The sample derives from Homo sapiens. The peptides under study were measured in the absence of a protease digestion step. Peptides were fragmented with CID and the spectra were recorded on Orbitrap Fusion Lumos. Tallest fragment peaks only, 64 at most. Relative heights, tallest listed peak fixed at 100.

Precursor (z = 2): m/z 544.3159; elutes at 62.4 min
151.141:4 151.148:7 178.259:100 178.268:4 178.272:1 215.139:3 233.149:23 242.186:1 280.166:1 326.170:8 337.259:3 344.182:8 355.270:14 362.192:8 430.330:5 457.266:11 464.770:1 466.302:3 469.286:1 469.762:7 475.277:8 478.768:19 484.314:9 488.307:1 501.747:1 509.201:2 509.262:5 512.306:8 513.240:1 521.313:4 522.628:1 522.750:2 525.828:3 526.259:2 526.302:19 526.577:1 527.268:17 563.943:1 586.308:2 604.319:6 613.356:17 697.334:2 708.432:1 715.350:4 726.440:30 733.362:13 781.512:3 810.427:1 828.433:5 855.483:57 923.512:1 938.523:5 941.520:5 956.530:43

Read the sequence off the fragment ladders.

At charge 2+, a precursor m/z of 544.3159 gives a neutral mass of 1086.617 Da.

y series from the C-terminal end, starting value H2O + H+ (19.018):
y2 233.149: +214.131 = a gap, perhaps L/I + T
y3 362.192: +129.043 = E
y4 475.277: +113.085 = L/I
y5 604.319: +129.042 = E
y6 733.362: +129.043 = E
End of the y ladder to MH+: 354.26 = an unresolved gap

b series | from N-terminus | start H+ (1.007):
b2 242.186: +241.179 = a gap, perhaps K + L/I
b3 355.270: +113.084 = L/I
b4 484.314: +129.044 = E
b5 613.356: +129.042 = E
b6 726.440: +113.084 = L/I
b7 855.483: +129.043 = E
b8 956.530: +101.047 = T
Remainder from the last b ion to MH+ minus water: 113.08 = L/I

Result: <gap 241.179>LEELETL, incomplete where a mass is shown. I and L are not distinguished.

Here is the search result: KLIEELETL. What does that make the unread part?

- KL: calculated 241.179, observed 241.179
Whole peptide: calculated 1086.617 Da, measured 1086.617.

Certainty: 99%
Matched peaks:
| m/z | ion |
|---|---|
| 215.139 | y2-H2O |
| 233.149 | y2 |
| 242.186 | b2 |
| 337.259 | b3-H2O |
| 344.182 | y3-H2O |
| 355.270 | b3 |
| 362.192 | y3 |
| 457.266 | y4-H2O |
| 466.302 | b4-H2O |
| 469.762 | b8-H2O^2+ |
| 475.277 | y4 |
| 478.768 | b8^2+ |
| 484.314 | b4 |
| 586.308 | y5-H2O |
| 604.319 | y5 |
| 613.356 | b5 |
| 708.432 | b6-H2O |
| 715.350 | y6-H2O |
| 726.440 | b6 |
| 733.362 | y6 |
| 828.433 | y7-H2O |
| 855.483 | b7 |
| 938.523 | b8-H2O |
| 941.520 | y8-H2O |
| 956.530 | b8 |